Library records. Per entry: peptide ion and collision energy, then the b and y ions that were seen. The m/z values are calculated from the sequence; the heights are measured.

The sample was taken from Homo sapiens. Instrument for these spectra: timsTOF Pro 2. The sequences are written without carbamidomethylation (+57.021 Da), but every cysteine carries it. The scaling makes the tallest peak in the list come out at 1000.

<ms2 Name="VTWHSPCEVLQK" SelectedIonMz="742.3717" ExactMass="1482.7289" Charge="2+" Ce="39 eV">
<MZ>388.255 487.324 524.262 611.294 776.397 873.450 960.482 997.420 1096.488 1097.541</MZ>
<h>824 778 1000 343 787 731 491 565 889 167</h>
<annotation>"y3" "y4" "b4" "b5" "y6" "y7" "y8" "b8" "b9" "y9"</annotation>
</ms2>

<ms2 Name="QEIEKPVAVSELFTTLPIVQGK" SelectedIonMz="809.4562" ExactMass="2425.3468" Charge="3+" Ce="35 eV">
<MZ>204.134 332.193 431.261 500.235 541.298 544.345 552.327 605.819 608.869 641.398 662.361 673.390 735.896 754.482 786.419 836.943 855.530 893.485 942.012 956.578 994.557 1081.589 1085.130 1103.646 1210.631 1216.730 1323.715 1571.832</MZ>
<h>355 631 399 438 329 360 509 693 553 697 518 360 421 636 399 566 1000 474 246 833 184 105 303 570 254 154 202 303</h>
<annotation>"y2" "y3" "y4" "b4" "b10(2+)" "y5" "y10(2+)" "b11(2+)" "y11(2+)" "y6" "b12(2+)" "y12(2+)" "b13(2+)" "y7" "b14(2+)" "b15(2+)" "y8" "b16(2+)" "b17(2+)" "y9" "b9" "b10" "y20(2+)" "y10" "b11" "y11" "b12" "b14"</annotation>
</ms2>

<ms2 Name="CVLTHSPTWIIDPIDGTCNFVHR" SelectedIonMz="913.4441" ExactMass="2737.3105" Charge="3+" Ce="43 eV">
<MZ>260.106 312.178 373.190 411.246 448.718 467.222 474.238 495.732 541.758 553.246 558.315 598.300 609.788 611.297 658.314 672.358 698.329 712.356 715.828 760.882 772.370 795.382 896.429 903.448 933.436 990.457 1021.002 1082.509 1105.484 1195.593 1218.568 1308.677 1315.621 1423.704 1430.648</MZ>
<h>470 655 500 536 1000 899 470 685 881 411 268 929 798 488 470 399 423 250 577 631 708 440 667 756 268 732 548 125 262 476 274 286 899 77 280</h>
<annotation>"b2" "y2" "b3" "y3" "b8(2+)" "y7(2+)" "b4" "y8(2+)" "b9(2+)" "y9(2+)" "y4" "b10(2+)" "y10(2+)" "b5" "y11(2+)" "y5" "b6" "b12(2+)" "y12(2+)" "b13(2+)" "y13(2+)" "b7" "b8" "b16(2+)" "y7" "y8" "y17(2+)" "b9" "y9" "b10" "y10" "b11" "y11" "b12" "y12"</annotation>
</ms2>